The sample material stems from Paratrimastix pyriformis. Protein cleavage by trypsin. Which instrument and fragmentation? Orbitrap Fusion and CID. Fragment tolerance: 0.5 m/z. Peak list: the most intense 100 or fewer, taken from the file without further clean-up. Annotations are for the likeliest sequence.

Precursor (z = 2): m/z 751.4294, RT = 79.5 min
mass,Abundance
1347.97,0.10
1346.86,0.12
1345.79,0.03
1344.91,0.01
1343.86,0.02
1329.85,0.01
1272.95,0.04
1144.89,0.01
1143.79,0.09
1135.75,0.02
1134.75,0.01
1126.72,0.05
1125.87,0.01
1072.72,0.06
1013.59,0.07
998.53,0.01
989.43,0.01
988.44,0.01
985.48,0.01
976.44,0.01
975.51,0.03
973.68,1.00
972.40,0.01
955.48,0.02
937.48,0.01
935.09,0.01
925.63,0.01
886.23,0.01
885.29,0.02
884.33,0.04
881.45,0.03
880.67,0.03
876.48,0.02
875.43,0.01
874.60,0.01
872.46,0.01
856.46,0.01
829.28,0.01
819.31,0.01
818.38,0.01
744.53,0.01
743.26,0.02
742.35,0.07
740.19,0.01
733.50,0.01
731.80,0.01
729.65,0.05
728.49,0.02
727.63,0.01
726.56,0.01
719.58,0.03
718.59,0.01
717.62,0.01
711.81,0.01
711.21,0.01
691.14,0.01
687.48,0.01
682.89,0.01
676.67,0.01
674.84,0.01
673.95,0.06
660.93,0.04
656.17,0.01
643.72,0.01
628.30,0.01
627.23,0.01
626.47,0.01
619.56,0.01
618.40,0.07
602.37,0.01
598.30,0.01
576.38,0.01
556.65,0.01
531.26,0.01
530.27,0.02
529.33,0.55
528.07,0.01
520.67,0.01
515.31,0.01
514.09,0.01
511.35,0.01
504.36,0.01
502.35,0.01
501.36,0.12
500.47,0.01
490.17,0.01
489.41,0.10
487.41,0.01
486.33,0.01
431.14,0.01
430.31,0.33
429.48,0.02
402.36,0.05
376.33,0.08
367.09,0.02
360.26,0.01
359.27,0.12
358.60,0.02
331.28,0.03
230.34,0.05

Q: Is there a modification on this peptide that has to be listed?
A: Yes, the peptide is modified: a TMT 6/10/11-plex tag on the N-terminus and a TMT 6/10/11-plex tag on K9.

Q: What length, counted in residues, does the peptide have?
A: The peptide is 9 residues long.

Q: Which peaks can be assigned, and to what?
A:
  376.33 y1 +K[TMT6plex]
  489.41 y2 +L
  618.40 y3 +E
  973.68 y6 +PEE
  1072.72 y7 +V
  1143.79 y8 +A
  359.27 b1 +[TMT6plex]-E
  430.31 b2 +A
  529.33 b3 +V
  884.33 b6 +PEE
  1013.59 b7 +E
  729.65 y4-H2O
  331.28 a1
  402.36 a2
  501.36 a3
  742.35 p-H2O^2+
  360.26 b1 isotope
  431.14 b2 isotope
  530.27 b3 isotope
  619.56 y3 isotope
  885.29 b6 isotope
  1144.89 y8 isotope

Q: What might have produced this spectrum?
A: [TMT6plex]-EAVPEEELK[TMT6plex]
Match probability: 99%

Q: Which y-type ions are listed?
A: y1, y2, y3, y6, y7 and y8.

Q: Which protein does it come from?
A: Trehalose synthase/amylase TreS (PAPYR_7792, A0ABQ8UC65), residues 1192 to 1200.

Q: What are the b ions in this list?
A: b1, b2, b3, b6 and b7.

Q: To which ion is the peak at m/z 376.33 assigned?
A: The peak at m/z 376.33 comes from y1, that is, the last residue (K), charge 1+.